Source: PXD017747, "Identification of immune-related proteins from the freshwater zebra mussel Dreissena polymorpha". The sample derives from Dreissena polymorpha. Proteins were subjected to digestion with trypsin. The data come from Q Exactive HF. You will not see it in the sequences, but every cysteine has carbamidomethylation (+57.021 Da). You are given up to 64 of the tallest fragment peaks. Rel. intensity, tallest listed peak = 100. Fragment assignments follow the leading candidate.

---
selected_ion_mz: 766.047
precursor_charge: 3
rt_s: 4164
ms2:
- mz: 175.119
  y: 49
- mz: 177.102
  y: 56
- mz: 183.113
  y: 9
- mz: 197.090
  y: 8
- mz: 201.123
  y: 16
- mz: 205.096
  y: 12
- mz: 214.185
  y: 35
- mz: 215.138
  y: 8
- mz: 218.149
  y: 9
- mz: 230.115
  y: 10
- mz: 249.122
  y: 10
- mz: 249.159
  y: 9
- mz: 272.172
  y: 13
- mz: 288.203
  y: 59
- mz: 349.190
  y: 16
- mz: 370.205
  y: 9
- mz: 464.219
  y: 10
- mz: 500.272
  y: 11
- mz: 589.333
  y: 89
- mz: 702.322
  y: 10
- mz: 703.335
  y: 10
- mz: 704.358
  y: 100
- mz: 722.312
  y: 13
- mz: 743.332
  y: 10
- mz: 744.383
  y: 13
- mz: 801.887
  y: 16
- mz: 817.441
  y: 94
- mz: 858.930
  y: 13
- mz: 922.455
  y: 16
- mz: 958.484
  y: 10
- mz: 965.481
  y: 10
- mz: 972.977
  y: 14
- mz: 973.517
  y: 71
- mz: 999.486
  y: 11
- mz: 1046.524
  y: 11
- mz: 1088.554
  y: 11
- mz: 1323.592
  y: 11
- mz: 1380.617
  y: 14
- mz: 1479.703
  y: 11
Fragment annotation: 175.119 -> y1; 177.102 -> a2; 205.096 -> b2; 230.115 -> int. TQ; 249.122 -> int. FT; 288.203 -> y2; 589.333 -> y5; 704.358 -> y6; 744.383 -> y13(2+); 801.887 -> y14(2+); 817.441 -> y7; 922.455 -> y16(2+); 965.481 -> b8; 972.977 -> y17(2+); 973.517 -> y9; 1046.524 -> y18(2+); 1088.554 -> y10; 1323.592 -> b11; 1380.617 -> b12; 1479.703 -> b13
Rank 1: GFFTQIDRNEDGVIDTAEIR
Reliability: almost certain
Could also be: none
Calculated mass: 2295.1131 Da; Intensity explained: 75%; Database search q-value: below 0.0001; Protein's organism: Dreissena polymorpha; Precursor neutral mass: 2295.119 Da; Order not fixed by the main ion series: G1-F2, Q5-I6, N9-E10, T16-E18